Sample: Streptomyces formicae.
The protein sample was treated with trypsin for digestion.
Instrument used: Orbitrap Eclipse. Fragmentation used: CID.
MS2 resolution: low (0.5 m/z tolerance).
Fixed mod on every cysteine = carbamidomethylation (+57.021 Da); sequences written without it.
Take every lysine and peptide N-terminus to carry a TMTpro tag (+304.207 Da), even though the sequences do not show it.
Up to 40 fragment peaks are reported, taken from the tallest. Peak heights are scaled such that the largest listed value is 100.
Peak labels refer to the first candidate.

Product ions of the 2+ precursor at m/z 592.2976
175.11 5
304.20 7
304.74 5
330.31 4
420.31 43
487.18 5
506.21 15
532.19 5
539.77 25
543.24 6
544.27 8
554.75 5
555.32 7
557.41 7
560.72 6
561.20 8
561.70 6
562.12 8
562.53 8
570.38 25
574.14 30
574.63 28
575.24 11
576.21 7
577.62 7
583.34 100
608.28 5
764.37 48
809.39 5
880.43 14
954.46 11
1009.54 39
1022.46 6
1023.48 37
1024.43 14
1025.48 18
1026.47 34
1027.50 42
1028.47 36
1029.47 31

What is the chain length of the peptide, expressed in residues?
Number of residues: 9.

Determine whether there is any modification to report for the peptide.
No, none.

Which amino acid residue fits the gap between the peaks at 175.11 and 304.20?
Taking the difference yields 129.09, in agreement with glutamate (E), residue mass 129.04.

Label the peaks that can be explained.
- 175.11: y1
- 304.20: y2
- 330.31: y7-H2O++
- 420.31: b1
- 583.34: precursor-H2O++
- 608.28: b3
- 764.37: y8
- 809.39: b6
- 880.43: b7
- 1009.54: b8

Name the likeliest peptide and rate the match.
{"DSTGSGAER": "very strong"}